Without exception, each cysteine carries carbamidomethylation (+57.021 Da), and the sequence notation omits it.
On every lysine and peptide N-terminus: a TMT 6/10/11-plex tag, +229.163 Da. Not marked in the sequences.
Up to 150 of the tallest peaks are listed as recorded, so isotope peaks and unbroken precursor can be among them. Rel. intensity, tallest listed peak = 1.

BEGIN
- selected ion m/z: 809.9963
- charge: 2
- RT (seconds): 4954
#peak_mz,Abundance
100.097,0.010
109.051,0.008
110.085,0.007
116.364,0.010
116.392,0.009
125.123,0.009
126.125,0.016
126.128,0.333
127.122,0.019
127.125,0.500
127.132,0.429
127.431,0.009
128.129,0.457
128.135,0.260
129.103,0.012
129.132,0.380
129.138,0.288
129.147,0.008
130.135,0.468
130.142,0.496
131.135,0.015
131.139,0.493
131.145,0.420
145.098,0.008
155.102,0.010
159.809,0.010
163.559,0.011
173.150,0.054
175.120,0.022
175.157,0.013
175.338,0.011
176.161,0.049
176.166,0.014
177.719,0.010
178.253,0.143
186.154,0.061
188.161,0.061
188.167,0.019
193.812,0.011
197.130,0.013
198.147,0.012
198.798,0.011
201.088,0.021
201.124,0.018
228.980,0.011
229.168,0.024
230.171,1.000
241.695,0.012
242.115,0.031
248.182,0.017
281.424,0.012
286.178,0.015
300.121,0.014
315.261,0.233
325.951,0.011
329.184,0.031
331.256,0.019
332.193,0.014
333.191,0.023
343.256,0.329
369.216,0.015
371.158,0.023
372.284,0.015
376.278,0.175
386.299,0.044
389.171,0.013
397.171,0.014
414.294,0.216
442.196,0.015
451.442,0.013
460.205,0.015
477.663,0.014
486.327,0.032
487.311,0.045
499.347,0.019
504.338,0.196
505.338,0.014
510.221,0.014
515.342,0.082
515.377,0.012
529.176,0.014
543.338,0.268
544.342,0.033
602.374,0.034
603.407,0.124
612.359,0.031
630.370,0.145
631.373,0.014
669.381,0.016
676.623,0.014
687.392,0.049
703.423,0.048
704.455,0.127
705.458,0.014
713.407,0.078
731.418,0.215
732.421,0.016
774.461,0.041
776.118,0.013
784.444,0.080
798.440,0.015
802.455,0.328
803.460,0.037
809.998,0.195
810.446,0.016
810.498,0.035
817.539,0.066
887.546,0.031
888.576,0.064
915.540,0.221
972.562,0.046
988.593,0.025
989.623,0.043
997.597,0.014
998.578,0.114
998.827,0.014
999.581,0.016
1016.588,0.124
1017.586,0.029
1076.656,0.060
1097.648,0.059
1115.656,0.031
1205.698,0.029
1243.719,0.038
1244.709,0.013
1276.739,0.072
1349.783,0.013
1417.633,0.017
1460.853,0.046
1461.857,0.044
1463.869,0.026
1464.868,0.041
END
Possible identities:
* LAESTALTVQK 99%
Precursor mass error: +4.5 ppm; Matched intensity: 88%; Cleavages seen: 10 of 10; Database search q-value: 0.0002; From protein: Methyl-accepting chemotaxis sensory transducer with Cache sensor (Dhaf_3478, B8FQ35); Position in protein: 454-464; Organism: Desulfitobacterium hafniense; Order not shown by the fragments: none
Explained peaks:
| m/z | ion |
|---|---|
| 230.171 | whole tag |
| 127.125 | reporter |
| 130.142 | reporter |
| 131.139 | reporter |
| 130.135 | reporter |
| 128.129 | reporter |
| 127.132 | reporter |
| 131.145 | reporter |
| 129.132 | reporter |
| 126.128 | reporter |
| 343.256 | b1 |
| 802.455 | b6 |
| 129.138 | reporter |
| 543.338 | b3 |
| 128.135 | reporter |
| 315.261 | a1 |
| 915.540 | b7 |
| 414.294 | b2 |
| 731.418 | b5 |
| 504.338 | y2 |
| 809.998 | p 2+ |
| 376.278 | y1 |
| 630.370 | b4 |
| 704.455 | y4 |
| 603.407 | y3 |
| 1016.588 | b8 |
| 998.578 | b8-H2O |
| 515.342 | a3 |
| 784.444 | b6-H2O |
| 713.407 | b5-H2O |
| 1276.739 | y10 |
| 817.539 | y5 |
| 888.576 | y6 |
| 1076.656 | y8 |
| 1097.648 | b9-H2O |
| 703.423 | a5 |
| 487.311 | y2-NH3 |
| 386.299 | a2 |
| 989.623 | y7 |
| 774.461 | a6 |
| 1243.719 | b10 |
| 803.460 | b6 iso1 |
| 810.498 | p 2+ iso1 |
| 602.374 | a4 |
| 544.342 | b3 iso1 |
| 486.327 | y2-H2O |
| 1115.656 | b9 |
| 612.359 | b4-H2O |
| 329.184 | int(TVQ) |
| 887.546 | a7 |
| 1017.586 | b8 iso1 |
| 1205.698 | y9 |
| 988.593 | a8 |
| 201.088 | int(AE) |
| 127.122 | reporter |
| 201.124 | int(TV) |
| 126.125 | reporter |
| 732.421 | b5 iso1 |
| 999.581 | b8-H2O iso1 |
| 286.178 | int(TAL) |
| 131.135 | reporter |
| 505.338 | y2 iso1 |
| 705.458 | y4 iso1 |
| 631.373 | b4 iso1 |
| 389.171 | int(AEST) |

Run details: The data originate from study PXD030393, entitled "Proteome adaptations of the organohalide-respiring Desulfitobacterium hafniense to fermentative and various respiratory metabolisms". Taxon: Desulfitobacterium hafniense DCB-2. Experimental condition: strain: DCB-2; material: cells; extract: OFF-Gel peptide fraction; fraction: 07. The digesting enzyme was trypsin. Precursors were fragmented using HCD; instrument: Orbitrap Fusion Lumos.